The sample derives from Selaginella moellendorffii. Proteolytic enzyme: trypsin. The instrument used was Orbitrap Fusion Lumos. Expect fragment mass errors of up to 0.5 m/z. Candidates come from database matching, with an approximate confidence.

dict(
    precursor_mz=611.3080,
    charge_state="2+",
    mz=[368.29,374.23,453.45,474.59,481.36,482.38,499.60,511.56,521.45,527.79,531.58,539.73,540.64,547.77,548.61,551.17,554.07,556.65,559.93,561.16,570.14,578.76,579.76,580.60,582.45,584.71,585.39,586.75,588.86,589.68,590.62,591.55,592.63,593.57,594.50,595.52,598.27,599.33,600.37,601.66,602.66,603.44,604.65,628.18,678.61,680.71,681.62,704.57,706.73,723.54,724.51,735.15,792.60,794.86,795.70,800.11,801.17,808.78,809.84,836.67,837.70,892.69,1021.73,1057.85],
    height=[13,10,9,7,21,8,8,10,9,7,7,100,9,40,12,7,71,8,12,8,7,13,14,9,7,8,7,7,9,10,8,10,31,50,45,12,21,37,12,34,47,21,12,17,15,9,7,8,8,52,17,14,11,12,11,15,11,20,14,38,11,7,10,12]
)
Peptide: EAGQIEGYNIK
Match probability: 0.98
Could also be: none found
Modifications: none | Formula: C53H84N14O19 | Precursor mass error: -1.9 ppm
Peak annotations: 368.29 is b4-H2O, 374.23 is y3, 481.36 is b5-H2O, 499.60 is b5, 511.56 is y9++, 594.50 is y5, 595.52 is y5 13C, 602.66 is prec-H2O++, 723.54 is y6, 724.51 is y6 13C, 836.67 is y7, 837.70 is y7 13C, 1021.73 is y9